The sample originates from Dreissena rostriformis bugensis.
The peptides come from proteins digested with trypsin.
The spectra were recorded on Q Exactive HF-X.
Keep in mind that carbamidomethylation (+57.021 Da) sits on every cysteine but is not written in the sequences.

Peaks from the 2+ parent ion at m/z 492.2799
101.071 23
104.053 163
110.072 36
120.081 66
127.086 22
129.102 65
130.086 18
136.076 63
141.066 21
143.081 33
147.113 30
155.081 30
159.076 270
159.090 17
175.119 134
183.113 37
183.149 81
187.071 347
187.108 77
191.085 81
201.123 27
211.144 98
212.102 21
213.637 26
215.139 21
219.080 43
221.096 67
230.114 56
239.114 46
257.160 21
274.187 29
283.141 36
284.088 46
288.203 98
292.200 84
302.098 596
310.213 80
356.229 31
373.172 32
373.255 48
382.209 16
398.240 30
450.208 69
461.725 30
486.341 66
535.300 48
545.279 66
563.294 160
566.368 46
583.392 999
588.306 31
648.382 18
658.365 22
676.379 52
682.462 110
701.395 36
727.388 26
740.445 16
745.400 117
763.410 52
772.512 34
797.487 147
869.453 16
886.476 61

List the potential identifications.
DADVPIVVR
Certainty: 99%

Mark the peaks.
a2 = 159.076, y1 = 175.119, internal-PI-CO = 183.149, b2 = 187.071, internal-PI = 211.144, y2-NH3 = 257.160, y2 = 274.187, b3-H2O = 284.088, y5 2+ = 292.200, b3 = 302.098, internal-VPI = 310.213, y3-NH3 = 356.229, y3 = 373.255, y4 = 486.341, y5-NH3 = 566.368, y5 = 583.392, y6 = 682.462, y7 = 797.487

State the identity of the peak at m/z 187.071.
m/z 187.071 is due to b2, that is, the first 2 residues (DA), charge 1+.

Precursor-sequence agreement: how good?
The calculated m/z is 492.2796, so the error is +0.5 ppm.